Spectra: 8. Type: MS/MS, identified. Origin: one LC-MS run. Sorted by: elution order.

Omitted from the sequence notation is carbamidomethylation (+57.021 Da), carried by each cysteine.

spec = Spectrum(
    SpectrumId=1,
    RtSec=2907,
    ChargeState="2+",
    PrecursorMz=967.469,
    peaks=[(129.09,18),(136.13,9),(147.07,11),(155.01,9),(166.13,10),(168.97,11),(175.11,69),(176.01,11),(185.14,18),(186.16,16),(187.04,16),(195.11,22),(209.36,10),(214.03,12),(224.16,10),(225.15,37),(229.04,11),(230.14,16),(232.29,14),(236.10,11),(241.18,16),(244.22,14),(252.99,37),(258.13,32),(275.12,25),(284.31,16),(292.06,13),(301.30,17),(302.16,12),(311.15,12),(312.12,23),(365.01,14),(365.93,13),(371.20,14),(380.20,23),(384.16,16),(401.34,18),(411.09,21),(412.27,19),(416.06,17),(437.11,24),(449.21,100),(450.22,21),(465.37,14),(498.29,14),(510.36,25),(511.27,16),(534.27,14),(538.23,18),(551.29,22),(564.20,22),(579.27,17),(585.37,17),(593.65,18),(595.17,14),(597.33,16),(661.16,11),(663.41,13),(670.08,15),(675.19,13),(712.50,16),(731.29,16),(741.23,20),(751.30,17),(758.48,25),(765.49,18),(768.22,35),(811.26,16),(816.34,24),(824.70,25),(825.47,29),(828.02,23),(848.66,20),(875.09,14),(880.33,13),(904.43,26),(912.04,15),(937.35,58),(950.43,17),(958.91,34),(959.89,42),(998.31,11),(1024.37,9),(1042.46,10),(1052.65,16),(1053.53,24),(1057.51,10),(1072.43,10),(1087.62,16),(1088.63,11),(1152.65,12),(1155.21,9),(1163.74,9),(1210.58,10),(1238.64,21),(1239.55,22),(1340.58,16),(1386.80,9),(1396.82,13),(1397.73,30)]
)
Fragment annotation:
- y1 +R, 175.11
- y2 +H, 312.12
- y3 +H, 449.21
- y4 +D, 564.20
- y7 +LFL, 937.35
- y8 +D, 1052.65
- y10 +SV, 1238.64
- y12 +GT, 1396.82
- b4, 538.23
- b5 +G, 595.17
- b11-H2O, 1239.55
- a2, 258.13
- prec-H2O^2, 958.91
- y3 iso1, 450.22
Candidates:
* WVDHGTSVDLFLDHHR: 99%
Calculated monoisotopic mass: 1932.9231 Da
Bond coverage: 9 of 15
Order not shown by the fragments: W1-H4, S7-V8, L10-L12

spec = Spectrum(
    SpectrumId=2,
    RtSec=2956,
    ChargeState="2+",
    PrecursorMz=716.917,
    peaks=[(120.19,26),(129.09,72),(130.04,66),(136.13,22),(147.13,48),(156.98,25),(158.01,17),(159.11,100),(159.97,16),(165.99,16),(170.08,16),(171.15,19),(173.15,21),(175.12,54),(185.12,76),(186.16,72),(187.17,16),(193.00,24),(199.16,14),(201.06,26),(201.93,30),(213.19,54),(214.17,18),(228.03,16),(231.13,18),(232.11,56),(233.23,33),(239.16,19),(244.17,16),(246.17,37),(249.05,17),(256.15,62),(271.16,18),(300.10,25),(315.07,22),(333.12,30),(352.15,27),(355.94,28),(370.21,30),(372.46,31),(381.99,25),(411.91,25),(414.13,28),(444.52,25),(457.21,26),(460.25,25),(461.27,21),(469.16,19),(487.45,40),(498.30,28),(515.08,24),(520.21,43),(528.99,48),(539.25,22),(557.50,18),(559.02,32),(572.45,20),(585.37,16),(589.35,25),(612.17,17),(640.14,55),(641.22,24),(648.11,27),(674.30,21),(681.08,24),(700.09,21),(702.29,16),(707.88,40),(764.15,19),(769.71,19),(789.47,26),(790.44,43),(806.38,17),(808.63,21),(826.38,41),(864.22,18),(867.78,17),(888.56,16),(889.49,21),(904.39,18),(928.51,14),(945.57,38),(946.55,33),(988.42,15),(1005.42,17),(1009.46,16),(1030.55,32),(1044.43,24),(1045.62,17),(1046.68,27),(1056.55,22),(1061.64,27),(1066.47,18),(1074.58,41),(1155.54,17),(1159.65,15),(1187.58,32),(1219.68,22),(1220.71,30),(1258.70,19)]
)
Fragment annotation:
- y1 +K, 147.13
- y2 +V, 246.17
- y4 +TL, 460.25
- y9, 1005.42
- y11 +IT, 1219.68
- b8, 826.38
- b9^2 +F, 487.45
- b10 +T, 1074.58
- b11 +L, 1187.58
- y5-H2O, 589.35
- b10-H2O, 1056.55
- a11, 1159.65
- a1 or y1-H2O, 129.09
- y12-H2O or a12, 1258.70
- prec-H2O^2, 707.88
- Imm-F, 120.19
Candidates:
* RGITNVGQFTLVK: 99%
Calculated monoisotopic mass: 1431.8198 Da
Bond coverage: 7 of 12
Order not shown by the fragments: R1-G2, I3-T4, N5-Q8

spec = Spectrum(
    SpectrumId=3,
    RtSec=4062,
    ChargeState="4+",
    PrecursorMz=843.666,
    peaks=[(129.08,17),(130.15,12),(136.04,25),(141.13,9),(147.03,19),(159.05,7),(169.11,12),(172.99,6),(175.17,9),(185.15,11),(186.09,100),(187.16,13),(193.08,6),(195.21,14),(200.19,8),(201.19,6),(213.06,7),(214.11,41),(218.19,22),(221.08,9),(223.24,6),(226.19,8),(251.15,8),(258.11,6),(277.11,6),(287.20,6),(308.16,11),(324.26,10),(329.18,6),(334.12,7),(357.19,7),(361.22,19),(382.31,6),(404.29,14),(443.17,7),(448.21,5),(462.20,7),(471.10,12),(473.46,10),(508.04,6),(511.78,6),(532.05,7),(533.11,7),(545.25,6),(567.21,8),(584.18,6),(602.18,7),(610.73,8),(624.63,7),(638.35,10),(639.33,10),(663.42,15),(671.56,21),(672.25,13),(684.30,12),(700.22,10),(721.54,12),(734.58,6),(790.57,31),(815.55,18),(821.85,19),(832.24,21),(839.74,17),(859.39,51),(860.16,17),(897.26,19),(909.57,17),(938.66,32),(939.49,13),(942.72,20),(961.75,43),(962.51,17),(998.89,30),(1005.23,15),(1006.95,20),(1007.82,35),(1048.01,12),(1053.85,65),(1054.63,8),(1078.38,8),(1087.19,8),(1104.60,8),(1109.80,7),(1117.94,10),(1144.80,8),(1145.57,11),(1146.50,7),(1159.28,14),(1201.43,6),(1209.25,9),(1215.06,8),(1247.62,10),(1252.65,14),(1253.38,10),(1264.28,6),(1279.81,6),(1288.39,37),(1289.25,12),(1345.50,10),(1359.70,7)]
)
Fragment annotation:
- y1 +K, 147.03
- y2 +A, 218.19
- y4 +GE, 404.29
- y5 +Y, 567.21
- y6 +A, 638.35
- y9 +LGT, 909.57
- y16^2, 832.24
- y18^2 +NV, 938.66
- y19^2 +H, 1006.95
- y22^2 +QYL, 1209.25
- y23^2 +S, 1252.65
- y24^2 +A, 1288.39
- y26^3 +HI, 942.72
- y29^3 +FEG, 1053.85
- b2 +NV, 214.11
- b3 +F, 361.22
- b6 +EGH, 684.30
- b12, 1359.70
- y1-H2O, 129.08
- y2-H2O, 200.19
- y3-H2O, 329.18
- a2, 186.09
- y24^3 or b23^3, 859.39
- y27^3 or b17^2, 961.75
- Imm-Y, 136.04
Candidates:
* NVFEGHIASQYLHNVGRPDVNDLGTAYGEAK: 99%
Calculated monoisotopic mass: 3370.6331 Da
Bond coverage: 16 of 30
Order not shown by the fragments: N1-V2, E4-G5, Q10-L12, N14-V15, G16-D22, L23-T25, G28-E29

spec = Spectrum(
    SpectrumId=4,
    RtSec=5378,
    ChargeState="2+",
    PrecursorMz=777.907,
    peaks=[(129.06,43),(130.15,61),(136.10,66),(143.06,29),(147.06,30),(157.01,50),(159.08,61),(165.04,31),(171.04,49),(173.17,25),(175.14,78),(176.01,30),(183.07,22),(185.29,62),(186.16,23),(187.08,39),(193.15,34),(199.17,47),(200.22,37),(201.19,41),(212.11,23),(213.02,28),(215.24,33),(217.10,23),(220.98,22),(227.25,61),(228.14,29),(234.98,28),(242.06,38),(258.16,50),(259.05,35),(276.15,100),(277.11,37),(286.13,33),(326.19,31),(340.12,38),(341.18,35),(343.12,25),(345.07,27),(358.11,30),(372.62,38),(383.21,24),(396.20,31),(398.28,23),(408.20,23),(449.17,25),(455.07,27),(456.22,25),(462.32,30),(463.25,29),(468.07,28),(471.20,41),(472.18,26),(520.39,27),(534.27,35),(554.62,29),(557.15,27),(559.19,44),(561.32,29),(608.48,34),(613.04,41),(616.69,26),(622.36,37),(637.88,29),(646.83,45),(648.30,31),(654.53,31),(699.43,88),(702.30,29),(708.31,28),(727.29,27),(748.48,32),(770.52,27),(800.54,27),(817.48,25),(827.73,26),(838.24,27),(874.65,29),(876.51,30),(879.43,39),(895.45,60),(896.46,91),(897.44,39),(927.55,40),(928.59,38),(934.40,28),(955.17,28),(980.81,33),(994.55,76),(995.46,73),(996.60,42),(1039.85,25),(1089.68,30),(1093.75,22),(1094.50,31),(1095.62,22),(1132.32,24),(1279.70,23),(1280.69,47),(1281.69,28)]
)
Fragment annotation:
- y1 +R, 175.14
- y7, 748.48
- y8 +F, 895.45
- y9 +V, 994.55
- y10 +V, 1093.75
- y11 +W, 1279.70
- b2 +FQ, 276.15
- b3 +W, 462.32
- b4 +V, 561.32
- b2-H2O, 258.16
- Imm-W, 159.08
Candidates:
* FQWVVFTSTNAVR: 90%
Calculated monoisotopic mass: 1553.7991 Da
Bond coverage: 6 of 12
Order not shown by the fragments: F1-Q2, T7-V12

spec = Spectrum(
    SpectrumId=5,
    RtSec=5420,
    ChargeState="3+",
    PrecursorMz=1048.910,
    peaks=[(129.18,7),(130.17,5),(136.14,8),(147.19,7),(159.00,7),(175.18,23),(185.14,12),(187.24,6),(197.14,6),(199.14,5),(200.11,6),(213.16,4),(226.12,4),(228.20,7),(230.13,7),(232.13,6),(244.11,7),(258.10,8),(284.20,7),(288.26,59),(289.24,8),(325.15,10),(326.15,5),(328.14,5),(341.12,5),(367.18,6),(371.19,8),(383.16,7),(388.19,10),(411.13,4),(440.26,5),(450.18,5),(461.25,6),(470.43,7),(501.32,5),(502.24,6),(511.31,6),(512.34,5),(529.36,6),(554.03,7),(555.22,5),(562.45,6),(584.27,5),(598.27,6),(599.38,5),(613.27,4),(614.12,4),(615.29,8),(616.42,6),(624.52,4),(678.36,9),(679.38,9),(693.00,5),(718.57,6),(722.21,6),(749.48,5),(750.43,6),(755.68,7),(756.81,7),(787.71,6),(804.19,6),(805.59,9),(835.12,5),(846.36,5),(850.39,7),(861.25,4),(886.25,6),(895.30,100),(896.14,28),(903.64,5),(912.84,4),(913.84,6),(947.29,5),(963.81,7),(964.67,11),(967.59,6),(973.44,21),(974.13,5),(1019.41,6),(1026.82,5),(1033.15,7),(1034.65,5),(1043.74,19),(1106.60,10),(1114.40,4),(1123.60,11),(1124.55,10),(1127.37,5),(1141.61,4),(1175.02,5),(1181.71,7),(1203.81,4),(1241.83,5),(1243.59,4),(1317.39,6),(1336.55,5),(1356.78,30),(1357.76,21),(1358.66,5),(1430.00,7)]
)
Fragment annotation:
- y1 +R, 175.18
- y2 +L, 288.26
- y9, 1123.60
- y16^2, 895.30
- b12, 1241.83
- b13 +D, 1356.78
- b16^2 +PGV, 805.59
- y9-NH3, 1106.60
- y19-H2O^2, 1043.74
- a1, 129.18
- b3 or b7^2, 371.19
- b13 iso1, 1357.76
Candidates:
* RLTQIGATVTEADPGVLTVVPPSWRPDLR: 90%
Calculated monoisotopic mass: 3143.7091 Da
Bond coverage: 6 of 28
Order not shown by the fragments: R1-A12, P14-V16, L17-V20, P21-D27

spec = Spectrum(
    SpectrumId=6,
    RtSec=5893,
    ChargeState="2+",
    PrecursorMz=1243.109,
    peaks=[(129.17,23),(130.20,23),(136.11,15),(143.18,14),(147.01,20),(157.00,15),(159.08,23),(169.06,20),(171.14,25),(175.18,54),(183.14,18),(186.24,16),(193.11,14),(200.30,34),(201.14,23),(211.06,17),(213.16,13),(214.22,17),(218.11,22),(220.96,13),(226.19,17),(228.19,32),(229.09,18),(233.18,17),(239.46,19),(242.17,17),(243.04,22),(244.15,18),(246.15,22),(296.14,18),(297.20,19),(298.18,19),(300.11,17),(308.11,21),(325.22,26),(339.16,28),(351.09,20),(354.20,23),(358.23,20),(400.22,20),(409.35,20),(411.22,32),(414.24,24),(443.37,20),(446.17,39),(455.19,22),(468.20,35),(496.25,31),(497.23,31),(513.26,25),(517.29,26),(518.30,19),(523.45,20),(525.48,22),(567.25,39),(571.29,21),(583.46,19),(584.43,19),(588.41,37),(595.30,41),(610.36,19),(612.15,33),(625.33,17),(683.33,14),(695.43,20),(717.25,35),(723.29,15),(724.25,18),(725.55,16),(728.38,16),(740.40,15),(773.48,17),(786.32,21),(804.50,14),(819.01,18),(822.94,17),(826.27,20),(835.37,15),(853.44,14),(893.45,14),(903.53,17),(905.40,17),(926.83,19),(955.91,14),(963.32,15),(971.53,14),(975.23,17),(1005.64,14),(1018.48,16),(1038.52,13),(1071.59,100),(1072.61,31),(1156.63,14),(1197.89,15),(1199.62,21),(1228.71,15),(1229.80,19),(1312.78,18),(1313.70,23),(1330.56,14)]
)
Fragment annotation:
- y1 +R, 175.18
- y2 +A, 246.15
- y4 +AE, 446.17
- y5 +A, 517.29
- y6 +A, 588.41
- y7 +E, 717.25
- y8 +W, 903.53
- y10 +PA, 1071.59
- y11 +Q, 1199.62
- y12 +N, 1313.70
- b2 +VG, 157.00
- b5 +LEN, 513.26
- b6 +V, 612.15
- b7 +Q, 740.40
- b8 +L, 853.44
- y2-H2O, 228.19
- y3-NH3, 358.23
- y6-NH3, 571.29
- b5-NH3, 496.25
- b6-NH3, 595.30
- b7-NH3, 723.29
- b8-H2O, 835.37
- b9-NH3, 893.45
- a2, 129.17
- a3, 242.17
- Imm-W, 159.08
- y10 iso1, 1072.61
Candidates:
* VGLENVQLGFDNQPAWEAAAEAR: 99%
Calculated monoisotopic mass: 2484.2034 Da
Bond coverage: 15 of 22
Order not shown by the fragments: V1-G2, L3-N5, G9-D11, P14-A15, A20-E21

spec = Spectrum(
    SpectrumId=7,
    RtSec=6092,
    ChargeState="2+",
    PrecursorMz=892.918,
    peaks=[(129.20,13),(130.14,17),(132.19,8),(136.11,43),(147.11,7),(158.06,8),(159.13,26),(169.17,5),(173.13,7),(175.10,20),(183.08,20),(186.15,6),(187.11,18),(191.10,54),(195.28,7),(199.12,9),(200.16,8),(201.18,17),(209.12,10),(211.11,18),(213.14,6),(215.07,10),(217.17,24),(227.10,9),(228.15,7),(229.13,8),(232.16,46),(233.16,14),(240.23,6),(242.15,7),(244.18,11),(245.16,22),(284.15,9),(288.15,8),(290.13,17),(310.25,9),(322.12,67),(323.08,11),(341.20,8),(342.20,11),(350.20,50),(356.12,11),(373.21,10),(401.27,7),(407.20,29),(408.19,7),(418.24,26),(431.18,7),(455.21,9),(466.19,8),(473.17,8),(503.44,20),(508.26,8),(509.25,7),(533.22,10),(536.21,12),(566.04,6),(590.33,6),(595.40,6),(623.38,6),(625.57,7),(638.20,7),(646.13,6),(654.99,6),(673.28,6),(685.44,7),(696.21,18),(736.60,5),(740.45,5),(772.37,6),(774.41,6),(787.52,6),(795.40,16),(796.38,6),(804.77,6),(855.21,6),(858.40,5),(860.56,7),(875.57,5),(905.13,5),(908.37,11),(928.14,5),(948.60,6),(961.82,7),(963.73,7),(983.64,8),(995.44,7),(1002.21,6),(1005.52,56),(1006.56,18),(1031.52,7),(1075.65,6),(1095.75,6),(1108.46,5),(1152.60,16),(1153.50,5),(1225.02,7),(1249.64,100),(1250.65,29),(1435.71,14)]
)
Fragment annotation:
- y1 +R, 175.10
- y2 +G, 232.16
- y4 +AD, 418.24
- y5 +D, 533.22
- y6 +Y, 696.21
- y7 +V, 795.40
- y8 +I, 908.37
- y8^2, 455.21
- y9 +P, 1005.52
- y9^2, 503.44
- y10 +F, 1152.60
- y11 +P, 1249.64
- y13 +GE, 1435.71
- b2 +YW, 350.20
- b3 +G, 407.20
- b4 +E, 536.21
- y1-NH3, 158.06
- y2-NH3, 215.07
- y4-NH3, 401.27
- a2, 322.12
- a4, 508.26
- Imm-W, 159.13
- b3 iso1, 408.19
- y7 iso1, 796.38
- y9 iso1, 1006.56
- y10 iso1, 1153.50
- y11 iso1, 1250.65
Candidates:
* YWGEPFPIVYDADGR: 99%
Calculated monoisotopic mass: 1783.8206 Da
Bond coverage: 12 of 14
Order not shown by the fragments: Y1-W2, A12-D13

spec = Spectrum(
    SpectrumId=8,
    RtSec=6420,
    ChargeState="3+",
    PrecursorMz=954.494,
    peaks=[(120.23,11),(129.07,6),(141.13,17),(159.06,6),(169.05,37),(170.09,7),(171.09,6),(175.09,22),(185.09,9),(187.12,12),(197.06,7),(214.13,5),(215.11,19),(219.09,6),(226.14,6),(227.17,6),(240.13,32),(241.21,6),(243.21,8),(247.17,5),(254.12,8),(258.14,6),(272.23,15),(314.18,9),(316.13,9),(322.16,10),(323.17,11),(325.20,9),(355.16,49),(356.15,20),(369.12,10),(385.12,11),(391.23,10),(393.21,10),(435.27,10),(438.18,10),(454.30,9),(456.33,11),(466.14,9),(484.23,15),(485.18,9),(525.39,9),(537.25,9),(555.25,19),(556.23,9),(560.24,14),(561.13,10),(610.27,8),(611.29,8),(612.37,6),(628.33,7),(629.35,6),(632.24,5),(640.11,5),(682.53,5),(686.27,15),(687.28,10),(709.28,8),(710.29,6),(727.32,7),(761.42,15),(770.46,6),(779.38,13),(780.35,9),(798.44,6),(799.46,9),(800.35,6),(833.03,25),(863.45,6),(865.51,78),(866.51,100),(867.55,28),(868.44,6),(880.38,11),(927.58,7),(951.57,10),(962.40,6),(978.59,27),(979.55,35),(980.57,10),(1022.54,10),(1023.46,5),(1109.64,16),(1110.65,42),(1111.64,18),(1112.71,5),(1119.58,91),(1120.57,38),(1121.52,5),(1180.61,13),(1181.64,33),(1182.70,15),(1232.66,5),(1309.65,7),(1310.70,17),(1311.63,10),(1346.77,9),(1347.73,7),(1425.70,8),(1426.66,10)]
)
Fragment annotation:
- y1 +R, 175.09
- y3 +SE, 391.23
- y6 +AAV, 632.24
- y7 +F, 779.38
- y8 +T, 880.38
- y9 +A, 951.57
- y10 +A, 1022.54
- y11 +P, 1119.58
- y12 +L, 1232.66
- y13 +N, 1346.77
- b3 +GLT, 272.23
- b4 +L, 385.12
- b5 +A, 456.33
- b10, 927.58
- b14^2, 709.28
- y7-H2O, 761.42
- b3-H2O, 254.12
- b5-H2O, 438.18
- b6-H2O, 525.39
- Imm-F, 120.23
- y11 iso1, 1120.57
- y13 iso1, 1347.73
Candidates:
* GLTLASPTDANEVFVNLPAATFAAVSER: 99%
Calculated monoisotopic mass: 2860.4607 Da
Bond coverage: 15 of 27
Order not shown by the fragments: G1-T3, S6-A10, N11-F14, A23-V25, S26-E27

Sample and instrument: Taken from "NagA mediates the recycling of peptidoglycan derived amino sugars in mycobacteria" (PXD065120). The sample is from Mycolicibacterium smegmatis. Cleaved with trypsin. These spectra were measured on Orbitrap Fusion. Fragment m/z values are accurate only to about 0.5.